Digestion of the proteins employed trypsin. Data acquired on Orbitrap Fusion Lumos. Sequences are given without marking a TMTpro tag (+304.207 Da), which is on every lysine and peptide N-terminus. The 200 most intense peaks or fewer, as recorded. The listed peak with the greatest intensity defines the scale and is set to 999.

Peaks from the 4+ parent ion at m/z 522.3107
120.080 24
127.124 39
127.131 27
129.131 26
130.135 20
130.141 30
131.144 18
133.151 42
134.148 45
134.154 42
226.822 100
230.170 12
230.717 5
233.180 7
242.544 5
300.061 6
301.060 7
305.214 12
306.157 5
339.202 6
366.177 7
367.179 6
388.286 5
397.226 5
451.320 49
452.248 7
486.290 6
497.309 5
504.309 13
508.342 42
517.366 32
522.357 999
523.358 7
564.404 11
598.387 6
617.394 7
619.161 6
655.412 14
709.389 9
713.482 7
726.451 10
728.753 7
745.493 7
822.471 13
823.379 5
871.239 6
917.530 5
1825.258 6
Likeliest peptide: M(ox)ISGILASPGIAFGK
Posterior probability: 99%
Other candidates: none in contention
Calculated mass: 2085.2153 Da | Precursor mass error: -0.8 ppm | Explained intensity: 27% | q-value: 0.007 | Observed mass: 2085.214 Da
Peaks accounted for: immonium F at 120.08, reporter ion at 127.12, reporter ion at 127.13, reporter ion at 129.13, reporter ion at 130.14, reporter ion at 130.14, reporter ion at 131.14, reporter ion at 133.15, reporter ion at 134.15, reporter ion at 134.15, whole tag at 305.21, int. PGIA at 339.20, y1+ at 451.32, b1+ at 452.25, y7++ at 497.31, y2+ at 508.34, y3+ at 655.41, b4+ at 709.39, y4+ at 726.45, b5+ at 822.47